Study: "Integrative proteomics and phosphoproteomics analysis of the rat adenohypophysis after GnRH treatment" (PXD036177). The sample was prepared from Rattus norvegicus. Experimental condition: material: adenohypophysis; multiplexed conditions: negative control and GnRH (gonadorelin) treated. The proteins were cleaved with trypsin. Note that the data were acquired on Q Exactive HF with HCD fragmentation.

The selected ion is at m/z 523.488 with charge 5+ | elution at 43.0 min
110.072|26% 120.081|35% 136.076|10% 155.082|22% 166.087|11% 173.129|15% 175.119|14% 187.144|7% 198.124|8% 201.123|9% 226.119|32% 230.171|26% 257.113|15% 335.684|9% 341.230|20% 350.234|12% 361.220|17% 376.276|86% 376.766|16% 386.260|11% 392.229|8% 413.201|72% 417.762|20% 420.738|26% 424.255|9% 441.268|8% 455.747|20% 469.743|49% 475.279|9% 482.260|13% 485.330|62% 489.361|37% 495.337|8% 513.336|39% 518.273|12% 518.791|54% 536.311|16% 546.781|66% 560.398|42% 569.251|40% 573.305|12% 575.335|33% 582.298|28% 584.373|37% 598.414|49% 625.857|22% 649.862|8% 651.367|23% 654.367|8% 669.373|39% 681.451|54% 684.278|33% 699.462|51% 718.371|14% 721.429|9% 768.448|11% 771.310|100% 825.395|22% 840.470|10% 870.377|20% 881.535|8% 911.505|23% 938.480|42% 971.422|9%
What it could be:
1. [+229.1629]-DHVEDLPGALSTLSDLHAHK[+229.1629] (confidence 0.99)
Monoisotopic mass: 2612.3964 Da; Matched intensity: 48%; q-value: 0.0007; Observed mass: 2612.404 Da; Peptide ends: one end was not made by the enzyme; Order not fixed by the main ion series: D1-H2, V3-D5
Fragment assignments:
110.072|26%[H immonium] 120.081|35%[none] 136.076|10%[none] 155.082|22%[int PG] 166.087|11%[none] 173.129|15%[int LS-CO] 175.119|14%[none] 187.144|7%[none] 198.124|8%[none] 201.123|9%[int LS] 226.119|32%[int PGA] 230.171|26%[tag ion] 257.113|15%[none] 335.684|9%[none] 341.230|20%[none] 350.234|12%[none] 361.220|17%[y4++] 376.276|86%[y1] 376.766|16%[none] 386.260|11%[none] 392.229|8%[none] 413.201|72%[b5++] 417.762|20%[y5++] 420.738|26%[none] 424.255|9%[none] 441.268|8%[none] 455.747|20%[none] 469.743|49%[b6++] 475.279|9%[y6++] 482.260|13%[b2] 485.330|62%[none] 489.361|37%[none] 495.337|8%[none] 513.336|39%[y2] 518.273|12%[b7++] 518.791|54%[y7++] 536.311|16%[none] 546.781|66%[b8++] 560.398|42%[none] 569.251|40%[none] 573.305|12%[none] 575.335|33%[y8++] 582.298|28%[b9++] 584.373|37%[y3] 598.414|49%[none] 625.857|22%[y9++] 649.862|8%[none] 651.367|23%[none] 654.367|8%[none] 669.373|39%[y10++] 681.451|54%[none] 684.278|33%[none] 699.462|51%[none] 718.371|14%[none] 721.429|9%[y4] 768.448|11%[none] 771.310|100%[none] 825.395|22%[b5] 840.470|10%[none] 870.377|20%[none] 881.535|8%[none] 911.505|23%[none] 938.480|42%[b6] 971.422|9%[none]